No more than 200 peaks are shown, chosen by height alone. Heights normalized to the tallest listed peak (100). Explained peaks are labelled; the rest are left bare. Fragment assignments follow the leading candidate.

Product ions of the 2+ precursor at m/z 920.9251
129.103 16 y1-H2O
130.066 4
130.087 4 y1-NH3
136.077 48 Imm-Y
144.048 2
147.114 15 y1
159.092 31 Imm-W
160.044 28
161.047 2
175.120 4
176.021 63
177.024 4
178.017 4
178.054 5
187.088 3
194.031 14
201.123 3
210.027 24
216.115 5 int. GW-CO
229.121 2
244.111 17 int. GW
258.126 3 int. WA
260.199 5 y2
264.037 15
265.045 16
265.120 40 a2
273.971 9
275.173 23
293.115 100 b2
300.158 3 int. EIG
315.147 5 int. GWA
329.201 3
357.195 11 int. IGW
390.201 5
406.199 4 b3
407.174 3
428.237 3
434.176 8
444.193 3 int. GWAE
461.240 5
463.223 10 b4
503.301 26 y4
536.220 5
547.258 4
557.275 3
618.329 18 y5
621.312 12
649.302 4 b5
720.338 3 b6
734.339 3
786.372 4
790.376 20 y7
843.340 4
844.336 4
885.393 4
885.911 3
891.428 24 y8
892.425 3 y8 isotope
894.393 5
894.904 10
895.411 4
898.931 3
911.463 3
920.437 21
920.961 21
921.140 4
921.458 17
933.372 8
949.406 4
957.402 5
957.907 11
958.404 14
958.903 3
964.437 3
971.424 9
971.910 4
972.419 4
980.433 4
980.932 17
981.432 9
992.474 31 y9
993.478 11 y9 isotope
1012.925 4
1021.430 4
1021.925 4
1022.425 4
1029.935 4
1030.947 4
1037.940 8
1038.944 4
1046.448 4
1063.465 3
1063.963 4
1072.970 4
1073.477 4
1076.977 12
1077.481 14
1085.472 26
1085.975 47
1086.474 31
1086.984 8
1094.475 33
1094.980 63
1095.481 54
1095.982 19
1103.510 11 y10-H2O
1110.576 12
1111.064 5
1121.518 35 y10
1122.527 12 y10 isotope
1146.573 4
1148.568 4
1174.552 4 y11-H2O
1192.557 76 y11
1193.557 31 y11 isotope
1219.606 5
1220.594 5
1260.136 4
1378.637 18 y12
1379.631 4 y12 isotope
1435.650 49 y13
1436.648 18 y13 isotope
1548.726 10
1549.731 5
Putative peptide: YEIGWAETTGDDGWIK - very strong
PTMs: none
Elemental formula: C84H117N19O28
Intensity explained: 44%
Backbone bonds with an ion: 12 of 15
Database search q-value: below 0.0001
Precursor neutral mass: 1839.836 Da
Residues whose order the peaks leave open: Y1-E2, G10-D11, G13-W14

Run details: Proteins were digested with trypsin. Instrument of acquisition: Q Exactive.